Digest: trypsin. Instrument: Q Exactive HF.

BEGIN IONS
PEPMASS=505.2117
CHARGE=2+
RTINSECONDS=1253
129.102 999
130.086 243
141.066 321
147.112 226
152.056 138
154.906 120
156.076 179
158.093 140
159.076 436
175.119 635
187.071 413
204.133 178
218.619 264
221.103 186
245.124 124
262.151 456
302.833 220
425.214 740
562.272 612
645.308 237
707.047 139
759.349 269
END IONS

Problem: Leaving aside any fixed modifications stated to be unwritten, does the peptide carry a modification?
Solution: Yes. The peptide carries the following: oxidation on M4.

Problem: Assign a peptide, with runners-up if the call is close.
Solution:
  GENM[Oxidation]HYSR | 0.99

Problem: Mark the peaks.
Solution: {"175.119": "y1", "262.151": "y2", "425.214": "y3", "562.272": "y4", "187.071": "b2", "158.093": "y1-17", "245.124": "y2-17", "645.308": "y5-64", "759.349": "y6-64", "159.076": "a2"}

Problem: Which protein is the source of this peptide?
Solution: Galactose oxidase (ALT_3262, A0AAN4PGI6, Aspergillus lentulus), residues 484 to 491; the same sequence is also encoded elsewhere (other genes: 2).

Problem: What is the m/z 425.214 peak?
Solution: The peak at m/z 425.214 is assigned to y3, which represents the last 3 residues (YSR), charge 1+.

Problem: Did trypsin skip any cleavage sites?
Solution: It has none.

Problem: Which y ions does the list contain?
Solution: y1, y2, y3 and y4.